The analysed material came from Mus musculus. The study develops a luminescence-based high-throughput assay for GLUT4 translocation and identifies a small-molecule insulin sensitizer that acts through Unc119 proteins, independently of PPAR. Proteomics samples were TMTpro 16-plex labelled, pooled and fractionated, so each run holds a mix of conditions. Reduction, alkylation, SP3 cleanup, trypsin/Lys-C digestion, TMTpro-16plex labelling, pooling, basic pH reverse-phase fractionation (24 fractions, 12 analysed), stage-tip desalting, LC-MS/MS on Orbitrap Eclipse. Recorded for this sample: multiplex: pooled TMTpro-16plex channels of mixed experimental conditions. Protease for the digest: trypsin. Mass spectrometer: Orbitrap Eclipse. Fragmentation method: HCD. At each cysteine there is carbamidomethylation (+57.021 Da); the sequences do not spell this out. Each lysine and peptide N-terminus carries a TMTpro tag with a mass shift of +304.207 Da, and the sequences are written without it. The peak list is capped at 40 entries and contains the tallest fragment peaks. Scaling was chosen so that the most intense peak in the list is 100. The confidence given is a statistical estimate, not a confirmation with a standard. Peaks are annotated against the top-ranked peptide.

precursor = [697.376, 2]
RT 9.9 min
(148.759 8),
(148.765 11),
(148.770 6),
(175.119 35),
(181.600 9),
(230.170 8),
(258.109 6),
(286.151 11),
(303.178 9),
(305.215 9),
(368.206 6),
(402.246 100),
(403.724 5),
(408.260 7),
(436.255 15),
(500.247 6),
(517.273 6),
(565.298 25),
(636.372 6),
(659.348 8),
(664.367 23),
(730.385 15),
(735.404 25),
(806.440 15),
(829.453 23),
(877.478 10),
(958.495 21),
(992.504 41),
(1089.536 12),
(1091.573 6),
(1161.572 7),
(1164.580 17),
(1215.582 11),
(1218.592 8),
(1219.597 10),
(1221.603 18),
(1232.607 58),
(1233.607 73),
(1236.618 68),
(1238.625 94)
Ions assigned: 175.119: y1 +R; 303.178: y2 +Q; 402.246: y3 +V; 517.273: y4 +D; 659.348: y6 +AA; 730.385: y7 +A; 829.453: y8 +V; 958.495: y9 +E; 436.255: b1 +M; 565.298: b2 +E; 664.367: b3 +V; 735.404: b4 +A; 806.440: b5 +A; 877.478: b6 +A; 992.504: b7 +D; 1091.573: b8 +V; 286.151: y2-NH3; 500.247: y4-NH3; 408.260: a1; 636.372: a3; 258.109: int(AAD); 305.215: tag ion
Call: MEVAAADVQR
Confidence: 99%
PTMs: only the fixed ones
Elemental formula: C52[13C]7H101N15[15N]2O19S
Monoisotopic mass: 1392.7356 Da
From protein: Cytosolic non-specific dipeptidase (Cndp2, Q9D1A2)
Protein positions: 45-54
Order taken from the database: none